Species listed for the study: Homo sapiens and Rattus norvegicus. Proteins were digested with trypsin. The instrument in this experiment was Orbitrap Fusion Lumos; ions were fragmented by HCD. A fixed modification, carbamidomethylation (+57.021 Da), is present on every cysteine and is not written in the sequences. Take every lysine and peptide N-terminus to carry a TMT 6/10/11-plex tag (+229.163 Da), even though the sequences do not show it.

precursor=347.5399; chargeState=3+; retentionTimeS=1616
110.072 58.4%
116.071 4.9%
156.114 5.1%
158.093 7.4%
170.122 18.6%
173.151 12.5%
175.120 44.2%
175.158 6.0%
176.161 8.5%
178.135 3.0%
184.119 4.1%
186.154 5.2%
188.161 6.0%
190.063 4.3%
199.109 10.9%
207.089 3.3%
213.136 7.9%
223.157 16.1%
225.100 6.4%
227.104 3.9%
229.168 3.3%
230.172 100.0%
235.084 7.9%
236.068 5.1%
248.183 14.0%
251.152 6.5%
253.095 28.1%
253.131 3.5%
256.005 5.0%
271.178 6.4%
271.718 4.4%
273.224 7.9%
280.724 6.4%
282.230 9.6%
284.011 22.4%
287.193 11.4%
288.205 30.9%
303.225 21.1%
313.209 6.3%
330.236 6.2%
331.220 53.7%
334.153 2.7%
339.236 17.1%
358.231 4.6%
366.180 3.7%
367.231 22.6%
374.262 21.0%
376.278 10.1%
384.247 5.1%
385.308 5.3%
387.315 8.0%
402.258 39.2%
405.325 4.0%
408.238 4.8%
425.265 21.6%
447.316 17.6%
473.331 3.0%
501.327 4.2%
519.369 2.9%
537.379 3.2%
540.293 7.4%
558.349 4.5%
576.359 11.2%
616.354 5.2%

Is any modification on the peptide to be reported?
No, there is none to report.

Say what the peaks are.
175.120 y1 +R; 288.205 y2 +I; 425.265 y3 +H; 213.136 y3^2+; 540.293 y4 +D; 331.220 b1 +T; 402.258 b2 +A; 501.327 b3 +V; 616.354 b4 +D; 158.093 y1-NH3; 271.178 y2-NH3; 408.238 y3-NH3; 384.247 b2-H2O; 303.225 a1; 374.262 a2; 473.331 a3; 223.157 internal HI-CO; 225.100 internal DH-CO; 251.152 internal HI; 253.095 internal DH; 366.180 internal DHI; 110.072 H immonium; 230.172 cleaved tag

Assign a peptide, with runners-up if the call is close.
TAVDHIR (prob. 0.99)

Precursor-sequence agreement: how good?
Referenced to the computed m/z of 347.5399, the error is +0.1 ppm.